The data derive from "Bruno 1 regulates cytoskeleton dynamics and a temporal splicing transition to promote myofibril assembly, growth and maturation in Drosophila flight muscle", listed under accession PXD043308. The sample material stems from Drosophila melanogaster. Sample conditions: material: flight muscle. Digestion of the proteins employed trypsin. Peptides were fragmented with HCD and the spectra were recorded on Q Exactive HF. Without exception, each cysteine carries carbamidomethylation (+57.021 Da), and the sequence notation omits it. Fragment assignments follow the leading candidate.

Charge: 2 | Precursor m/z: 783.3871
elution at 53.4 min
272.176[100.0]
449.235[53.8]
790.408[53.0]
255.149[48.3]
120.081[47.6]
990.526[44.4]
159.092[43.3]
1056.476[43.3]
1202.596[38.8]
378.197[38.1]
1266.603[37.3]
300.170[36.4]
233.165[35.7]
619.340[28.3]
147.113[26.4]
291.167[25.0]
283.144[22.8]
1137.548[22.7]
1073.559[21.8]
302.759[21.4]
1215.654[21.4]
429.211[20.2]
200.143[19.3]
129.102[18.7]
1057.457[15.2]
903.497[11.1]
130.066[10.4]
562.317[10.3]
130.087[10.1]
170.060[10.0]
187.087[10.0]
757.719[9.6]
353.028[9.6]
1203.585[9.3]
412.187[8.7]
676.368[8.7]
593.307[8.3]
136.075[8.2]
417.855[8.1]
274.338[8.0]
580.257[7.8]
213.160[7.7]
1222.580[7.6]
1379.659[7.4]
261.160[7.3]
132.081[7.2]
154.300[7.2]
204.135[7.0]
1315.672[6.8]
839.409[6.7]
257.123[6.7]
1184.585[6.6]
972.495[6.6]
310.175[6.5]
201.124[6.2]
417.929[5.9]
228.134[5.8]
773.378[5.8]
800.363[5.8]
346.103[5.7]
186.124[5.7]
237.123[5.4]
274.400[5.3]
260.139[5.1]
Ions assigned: 147.113 = y1; 204.135 = y2; 291.167 = y3; 378.197 = y4; 449.235 = y5; 562.317 = y6; 676.368 = y7; 790.408 = y8; 903.497 = y9; 990.526 = y10; 1137.548 = y11; 1266.603 = y12; 1379.659 = y13; 300.170 = b2; 429.211 = b3; 129.102 = y1-H2O; 130.087 = y1-NH3; 186.124 = y2-H2O; 773.378 = y8-NH3; 972.495 = y10-H2O; 1073.559 = y11-CH4SO; 1202.596 = y12-CH4SO; 272.176 = a2; 201.124 = internal SI; 228.134 = internal IN; 159.092 = W immonium
Peptide: WLEM(ox)SINNIASSGK
Estimated probability: 99%
Other contenders: none
Modified residues: oxidation on M4
Formula: C67H108N18O23S
Mass error: +2.6 ppm
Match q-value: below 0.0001
Protein: Glycogen phosphorylase (Glyp, Q9XTL9)
Taxon: Drosophila melanogaster
Precursor neutral mass: 1564.760 Da